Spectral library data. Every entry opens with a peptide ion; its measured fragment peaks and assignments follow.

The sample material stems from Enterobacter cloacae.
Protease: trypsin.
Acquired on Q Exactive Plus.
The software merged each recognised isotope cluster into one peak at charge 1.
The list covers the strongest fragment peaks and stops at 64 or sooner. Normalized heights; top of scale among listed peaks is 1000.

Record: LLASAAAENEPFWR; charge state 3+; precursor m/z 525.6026
110.072=65,
120.081=295 imm. F,
129.103=428,
136.076=1000,
143.118=79,
147.113=71,
159.092=85 imm. W,
171.113=55,
175.119=188 y1,
199.181=252 a2,
212.104=58 int ASA-H2O,
212.140=43,
215.140=75,
216.098=71,
226.084=49,
227.176=136 b2,
230.114=37 int ASA,
230.151=40,
231.098=69,
233.166=125,
235.144=162,
249.160=517,
261.161=56,
263.104=52,
277.156=87,
283.143=39,
286.141=97,
301.061=38,
301.153=36 int ASAA,
333.192=66,
334.178=60,
355.151=60,
361.203=110 y2,
376.188=73,
405.215=66,
412.175=89,
433.210=129,
463.210=102,
508.271=91 y3,
518.302=56,
546.291=59,
561.267=38,
576.295=58,
581.148=42,
588.304=40 y4-NH3,
599.155=71,
605.323=813 y4,
632.345=89,
647.346=64,
687.333=43,
703.384=58,
716.359=38 y5-H2O,
720.445=36,
734.360=53 y5,
757.426=54,
775.440=227,
810.402=52,
822.417=81,
848.405=108 y6,
915.490=38,
938.499=115,
977.458=52 y7,
986.523=44,
1048.496=52 y8
ID confidence: near certain

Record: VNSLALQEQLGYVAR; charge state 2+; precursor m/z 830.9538
120.081=44,
127.086=43,
129.102=44,
136.076=60 imm. Y,
173.128=48 int SL-CO,
175.119=151 y1,
183.113=44 int SL-H2O,
201.124=76 int SL,
202.082=56 int NS,
214.119=196 b2,
218.150=52,
228.135=152,
230.113=82,
246.157=117 y2,
272.159=89 int SLA,
283.141=268 b3-H2O,
297.157=44 int NSL-H2O,
301.152=267 b3,
315.169=97 int NSL,
329.181=76,
345.225=105 y3,
369.175=72,
369.216=45,
380.147=44,
386.204=173 int NSLA,
396.225=82 b4-H2O,
416.193=51,
467.263=46 b5-H2O,
468.248=45 y8^2,
485.273=70 b5,
508.290=109 y4,
530.238=44,
565.311=375 y5,
606.313=101,
643.320=84,
678.396=205 y6,
693.342=151,
756.402=44,
794.392=308,
806.455=309 y7,
821.943=65,
907.475=369,
935.497=641 y8,
967.454=47,
1020.559=350,
1045.544=58 y9-H2O,
1046.532=167 y9-NH3,
1063.555=1000 y9,
1069.566=83,
1133.569=76,
1133.581=45,
1175.673=107,
1176.640=931 y10,
1206.639=368,
1230.654=70 y11-NH3,
1247.677=967 y11,
1334.705=50,
1360.765=149 y12,
1362.710=50,
1435.756=52,
1447.793=98 y13,
1531.764=59,
1643.868=271,
1660.889=732
ID confidence: near certain